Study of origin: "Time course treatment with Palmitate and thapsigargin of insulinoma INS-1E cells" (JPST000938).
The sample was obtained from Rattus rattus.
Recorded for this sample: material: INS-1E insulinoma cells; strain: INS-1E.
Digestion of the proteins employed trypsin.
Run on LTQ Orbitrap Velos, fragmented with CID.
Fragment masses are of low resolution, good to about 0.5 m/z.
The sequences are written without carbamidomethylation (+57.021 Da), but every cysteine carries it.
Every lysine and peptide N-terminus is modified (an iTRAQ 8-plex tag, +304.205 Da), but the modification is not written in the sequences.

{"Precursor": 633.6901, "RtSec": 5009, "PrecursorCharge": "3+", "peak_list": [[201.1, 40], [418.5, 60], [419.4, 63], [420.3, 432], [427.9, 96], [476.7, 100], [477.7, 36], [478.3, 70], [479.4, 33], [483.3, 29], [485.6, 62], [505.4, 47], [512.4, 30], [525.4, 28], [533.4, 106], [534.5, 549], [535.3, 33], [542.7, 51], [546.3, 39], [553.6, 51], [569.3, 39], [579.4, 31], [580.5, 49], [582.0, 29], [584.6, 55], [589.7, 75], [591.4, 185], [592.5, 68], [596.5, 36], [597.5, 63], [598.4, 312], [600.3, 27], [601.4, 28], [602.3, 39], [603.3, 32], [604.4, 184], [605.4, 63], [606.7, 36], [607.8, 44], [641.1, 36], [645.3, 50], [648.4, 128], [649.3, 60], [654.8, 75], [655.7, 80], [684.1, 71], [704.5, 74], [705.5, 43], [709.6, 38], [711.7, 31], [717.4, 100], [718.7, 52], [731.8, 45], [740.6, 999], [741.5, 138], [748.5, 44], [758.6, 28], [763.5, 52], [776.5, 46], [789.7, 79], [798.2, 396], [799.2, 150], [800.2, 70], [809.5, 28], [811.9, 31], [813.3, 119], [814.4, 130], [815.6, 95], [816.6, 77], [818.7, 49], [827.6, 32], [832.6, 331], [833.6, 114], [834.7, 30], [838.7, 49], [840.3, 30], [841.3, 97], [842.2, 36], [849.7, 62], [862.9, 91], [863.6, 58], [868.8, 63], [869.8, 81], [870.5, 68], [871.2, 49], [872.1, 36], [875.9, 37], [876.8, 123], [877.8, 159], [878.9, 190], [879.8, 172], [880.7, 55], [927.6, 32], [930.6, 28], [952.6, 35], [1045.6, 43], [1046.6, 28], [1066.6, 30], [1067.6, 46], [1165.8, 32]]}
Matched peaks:
ion	m/z
b1	420.3
y4	478.3
a2	505.4
b2 or y9-18(2+)	533.4
b7(2+)	534.5
y5	591.4
y5 13C	592.5
b8(2+)	598.4
b3	604.4
b3 13C	605.4
y11(2+)	648.4
y12(2+)	684.1
y6	704.5
y6 13C	705.5
b4	717.4
y13(2+)	740.6
b12(2+)	813.3
y7	832.6
y7 13C	833.6
b13(2+)	862.9
b6	930.6
b7	1067.6
Proposed peptides:
* DLALVNDQLLGFVR with a sodium ion in place of a proton (+21.982 Da); the site is not settled	0.90
Neutral mass: 1898.048 Da